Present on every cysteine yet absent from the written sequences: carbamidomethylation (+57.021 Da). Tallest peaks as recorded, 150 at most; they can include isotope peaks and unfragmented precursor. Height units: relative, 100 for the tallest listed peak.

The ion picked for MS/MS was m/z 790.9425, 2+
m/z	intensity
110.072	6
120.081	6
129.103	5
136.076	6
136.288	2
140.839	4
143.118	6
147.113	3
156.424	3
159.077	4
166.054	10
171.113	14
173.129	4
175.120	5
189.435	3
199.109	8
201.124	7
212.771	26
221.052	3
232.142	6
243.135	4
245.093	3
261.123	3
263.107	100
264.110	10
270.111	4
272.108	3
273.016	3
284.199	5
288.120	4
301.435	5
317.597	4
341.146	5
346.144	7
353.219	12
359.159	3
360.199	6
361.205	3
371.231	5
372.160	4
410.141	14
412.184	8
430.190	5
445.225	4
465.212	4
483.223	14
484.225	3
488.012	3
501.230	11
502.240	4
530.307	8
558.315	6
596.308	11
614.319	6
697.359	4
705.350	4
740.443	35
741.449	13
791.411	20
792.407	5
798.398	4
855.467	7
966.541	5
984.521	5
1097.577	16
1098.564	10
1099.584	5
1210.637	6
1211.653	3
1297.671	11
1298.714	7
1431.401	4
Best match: AVISINQDPLGIQGR, probability 0.99
Elemental formula: C68H117N21O22
Monoisotopic mass: 1579.8682 Da
Precursor error: +1.4 ppm
Protein: Alpha-galactosidase (naga, A0A0R4IJL2)
Protein positions: 302-316
Species: Danio rerio
Measured neutral mass: 1579.870 Da
Annotated peaks:
| m/z | ion |
|---|---|
| 143.118 | a2 |
| 171.113 | b2 |
| 175.120 | y1 |
| 232.142 | y2 |
| 284.199 | b3 |
| 341.146 | QDP internal |
| 353.219 | b4-H2O |
| 360.199 | y3 |
| 361.205 | y3 isotope |
| 371.231 | b4 |
| 530.307 | y5 |
| 740.443 | y7 |
| 741.449 | y7 isotope |
| 855.467 | y8 |
| 1097.577 | y10 |
| 1297.671 | y12 |

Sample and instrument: This sample is of Danio rerio origin. Sample details: material: gastrointestinal tract. Proteins were digested with trypsin. Precursors were fragmented using HCD; instrument: Q Exactive HF.